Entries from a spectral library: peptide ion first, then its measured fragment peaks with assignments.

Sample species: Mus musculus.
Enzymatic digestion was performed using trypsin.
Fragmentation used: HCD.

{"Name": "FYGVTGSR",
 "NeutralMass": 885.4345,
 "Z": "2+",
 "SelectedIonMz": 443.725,
 "ions": [[576.310,100,"y6"],[86.097,96],[120.081,95,"imm F"],[283.144,71,"a2"],[136.076,69,"imm Y"],[70.066,40],[420.220,25,"y4"],[175.119,22,"y1"],[84.081,22],[272.172,20],[147.113,19],[129.102,19,"internal GV-CO"],[72.081,18,"imm V"],[358.673,18],[435.258,16],[110.072,15],[102.055,13],[303.300,13],[311.139,13,"b2"],[84.045,12],[326.134,12],[197.128,11],[533.292,11],[101.071,11],[276.167,11],[488.262,10],[183.113,10,"internal VT-H2O"],[368.160,10,"b3"],[739.374,10,"y7"],[130.087,9],[196.144,8],[519.290,8,"y5"],[143.118,8],[434.746,8],[214.155,8],[183.149,7],[157.133,7],[389.252,6],[260.197,6],[104.053,6],[244.166,6],[646.375,6],[329.193,5],[403.196,5,"y4-NH3"],[158.092,5,"y1-NH3"],[319.172,5,"y3"],[224.139,5],[201.123,5,"internal VT"],[234.145,5],[87.056,4],[229.118,4],[347.703,4],[434.268,4],[173.128,4,"internal VT-CO"],[242.150,4],[185.129,4],[171.113,4],[129.066,4],[213.087,4],[74.061,4,"imm T"],[300.197,4],[215.139,4],[288.203,4],[112.087,4,"imm R-NH3"],[122.009,3],[88.040,3],[599.388,3],[64.033,2],[115.087,2],[200.139,2],[156.077,2],[136.070,2],[182.129,2],[211.144,2],[347.229,2],[114.055,2],[120.076,2],[258.145,2,"internal GVT"],[157.097,2,"internal GV"],[523.287,2],[169.134,2],[187.071,2],[225.123,2],[619.286,2],[659.373,2],[240.134,2,"internal GVT-H2O"],[300.155,2],[357.710,2],[323.692,2],[243.097,2],[310.147,2],[116.071,2],[185.092,2],[377.178,2],[141.102,2],[462.233,2],[439.234,2],[173.092,2],[159.076,2,"internal TG"],[460.268,2]]}
Confidence: secure, 99%

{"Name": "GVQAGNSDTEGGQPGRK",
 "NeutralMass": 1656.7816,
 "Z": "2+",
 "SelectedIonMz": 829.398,
 "ions": [[1302.604,100,"y13"],[457.288,87,"y4"],[1373.638,81,"y14"],[285.155,72,"b3"],[1131.535,65,"y11"],[742.844,61,"y15-NH3++"],[929.481,59,"y9"],[751.352,47,"y15++"],[158.964,47],[699.390,42,"y7"],[1044.504,37,"y10"],[687.322,34,"y14++"],[148.493,32],[1245.575,29,"y12"],[820.886,29,"precursor-NH3++"],[178.226,28],[157.097,25,"b2"],[742.348,25,"y15-H2O++"],[356.191,23,"b4"],[651.804,22,"y13++"],[820.392,21,"precursor-H2O++"],[148.487,20],[733.833,20],[200.102,16,"internal QA"],[811.876,14],[1285.575,13,"y13-NH3"],[148.504,13],[148.476,11],[148.498,8],[801.387,8],[623.294,8,"y12++"],[148.482,7],[413.214,7,"b5"],[329.193,7],[1356.611,6,"y14-NH3"],[1501.688,6,"y15"],[1228.566,5,"y12-NH3"],[1484.660,5,"y15-NH3"],[1201.501,5,"b13"],[257.124,5,"internal QAG"],[585.345,5,"y5"],[642.369,4,"y6"],[311.183,4,"internal PGR"],[959.411,4,"b10"],[148.515,4],[678.326,4,"y14-H2O++"],[148.471,4],[354.139,4],[996.067,4],[474.265,4],[598.848,4],[451.600,4],[257.160,4,"a3"],[417.551,4],[195.617,4],[368.193,4],[140.959,4],[231.058,3],[240.574,3],[216.499,3]]}
Confidence: secure, 99%